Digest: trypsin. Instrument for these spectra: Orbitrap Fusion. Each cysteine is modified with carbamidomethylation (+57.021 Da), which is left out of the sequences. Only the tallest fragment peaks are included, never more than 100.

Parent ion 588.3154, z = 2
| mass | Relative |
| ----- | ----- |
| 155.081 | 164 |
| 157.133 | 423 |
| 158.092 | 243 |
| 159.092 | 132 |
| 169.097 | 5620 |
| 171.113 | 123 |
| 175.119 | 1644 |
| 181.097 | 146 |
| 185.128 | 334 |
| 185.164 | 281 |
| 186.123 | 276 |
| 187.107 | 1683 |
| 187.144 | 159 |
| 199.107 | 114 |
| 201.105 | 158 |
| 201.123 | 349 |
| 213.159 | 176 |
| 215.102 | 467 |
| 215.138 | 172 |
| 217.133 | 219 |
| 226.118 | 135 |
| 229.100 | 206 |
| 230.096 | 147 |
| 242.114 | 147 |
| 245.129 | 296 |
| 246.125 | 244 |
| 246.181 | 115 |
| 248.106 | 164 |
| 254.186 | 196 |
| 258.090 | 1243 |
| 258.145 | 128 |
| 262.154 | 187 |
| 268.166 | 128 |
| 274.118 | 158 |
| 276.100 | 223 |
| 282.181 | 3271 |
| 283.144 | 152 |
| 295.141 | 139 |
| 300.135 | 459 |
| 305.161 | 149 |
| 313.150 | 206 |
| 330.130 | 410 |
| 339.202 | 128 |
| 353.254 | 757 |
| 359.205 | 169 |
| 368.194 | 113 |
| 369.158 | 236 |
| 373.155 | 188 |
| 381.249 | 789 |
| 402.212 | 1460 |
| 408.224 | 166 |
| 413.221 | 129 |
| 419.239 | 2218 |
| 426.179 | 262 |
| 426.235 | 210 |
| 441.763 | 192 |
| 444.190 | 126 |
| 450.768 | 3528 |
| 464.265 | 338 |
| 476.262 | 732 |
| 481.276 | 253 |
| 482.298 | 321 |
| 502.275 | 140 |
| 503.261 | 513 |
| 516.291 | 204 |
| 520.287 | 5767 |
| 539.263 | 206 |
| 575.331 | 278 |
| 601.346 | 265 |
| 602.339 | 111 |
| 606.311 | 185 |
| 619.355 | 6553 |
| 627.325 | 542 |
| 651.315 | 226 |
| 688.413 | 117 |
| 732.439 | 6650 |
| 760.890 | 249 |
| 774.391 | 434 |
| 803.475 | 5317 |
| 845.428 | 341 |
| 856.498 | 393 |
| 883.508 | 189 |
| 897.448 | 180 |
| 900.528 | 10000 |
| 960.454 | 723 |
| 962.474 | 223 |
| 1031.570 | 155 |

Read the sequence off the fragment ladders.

The precursor at m/z 588.3154 with charge 2+ has a neutral mass of 1174.616 Da.

y series, read from the C-terminus, beginning at water plus a proton (19.018):
y1 175.119: +156.101 = R
y3 419.239: +244.120 = a gap (could be F + P, or L/I + M, in either order)
y4 520.287: +101.048 = T
y5 619.355: +99.068 = V
y6 732.439: +113.084 = L/I
y7 803.475: +71.036 = A
y8 900.528: +97.053 = P
y9 1031.570: +131.042 = M
Going from the last y ion to the whole peptide (MH+): 144.05 = a gap (could be G + S, in either order)

The b-ion series, read from the N-terminus, with a start of 1.007 (one proton):
b? 276.100: +275.093 = a gap (could be M(+15.99) + Q, in either order)
b? 373.155: +97.055 = P
b? 444.190: +71.035 = A

So far the sequence reads [144.05]MPALVT[244.120]R, with masses in place of the unread parts. L is written for L/I.

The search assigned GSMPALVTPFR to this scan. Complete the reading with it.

GS accounts for the 144.05 gap (calc. 144.053).
PF accounts for the 244.120 gap (calc. 244.121).
Total: 1174.617 Da calculated, 1174.616 Da from the precursor.

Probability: 99%
Annotation:
900.528  y8
732.439  y6
619.355  y5
520.287  y4
169.097  internal-PA
803.475  y7
450.768  y8^2
282.181  internal-PAL
419.239  y3
175.119  y1
402.212  y3-17
258.090  b3-18
381.249  internal-PALV
503.261  y4-17
300.135  internal-MPA
157.133  internal-AL-28
201.123  internal-VT
185.128  internal-AL
482.298  internal-PALVT
245.129  internal-PF
185.164  internal-LV-28
601.346  y5-18
426.179  b5-18
158.092  y1-17
276.100  b3
217.133  internal-PF-28
539.263  b6-18
229.100  internal-MP
516.291  y9^2
441.763  y8-18^2
883.508  y8-17
373.155  b4
213.159  internal-LV
248.106  a3
201.105  internal-MP-28
1031.570  y9
305.161  y2-17
181.097  internal-TP-18
502.275  y4-18
413.221  internal-MPAL
444.190  b5
171.113  internal-TP-28
199.107  internal-TP